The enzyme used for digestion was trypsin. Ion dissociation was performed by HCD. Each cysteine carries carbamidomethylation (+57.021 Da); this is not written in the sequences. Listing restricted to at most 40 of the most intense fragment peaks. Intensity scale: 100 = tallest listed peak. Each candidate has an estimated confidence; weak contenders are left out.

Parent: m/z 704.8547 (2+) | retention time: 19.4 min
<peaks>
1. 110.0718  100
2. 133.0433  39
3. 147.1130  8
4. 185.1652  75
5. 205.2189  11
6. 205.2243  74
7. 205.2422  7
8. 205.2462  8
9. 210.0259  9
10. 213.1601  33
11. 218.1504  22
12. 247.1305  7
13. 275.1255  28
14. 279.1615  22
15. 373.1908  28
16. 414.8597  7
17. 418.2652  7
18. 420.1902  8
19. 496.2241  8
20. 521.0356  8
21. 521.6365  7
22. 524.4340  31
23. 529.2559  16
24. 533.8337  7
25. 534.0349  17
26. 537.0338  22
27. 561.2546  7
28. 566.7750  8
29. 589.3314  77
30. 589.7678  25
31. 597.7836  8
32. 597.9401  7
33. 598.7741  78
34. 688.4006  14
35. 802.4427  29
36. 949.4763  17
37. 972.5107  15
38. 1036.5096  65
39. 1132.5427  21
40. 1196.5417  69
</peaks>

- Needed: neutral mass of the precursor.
  With 1.00728 as the proton mass, (m/z − 1.00728) × 2 = 1407.695 Da.

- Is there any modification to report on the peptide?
  Yes - oxidation on M5.

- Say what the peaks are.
  - y1, 147.1130
- y2, 218.1504
- y4, 418.2652
- y6, 589.3314
- y7, 688.4006
- y8, 802.4427
- y9, 949.4763
- y10, 1036.5096
- y11, 1196.5417
- y11++, 598.7741
- b2, 213.1601
- b3, 373.1908
- y10-CH4SO, 972.5107
- y11-CH4SO, 1132.5427
- y11-CH4SO++, 566.7750
- y11-H2O++, 589.7678
- a2, 185.1652
- imm(C(cam)), 133.0433

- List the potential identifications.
  LVCSM[Oxidation]NVGNSLAK [99%]

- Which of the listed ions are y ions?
  y1, y2, y4, y6, y7, y8, y9, y10 and y11.

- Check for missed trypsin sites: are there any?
  There are none.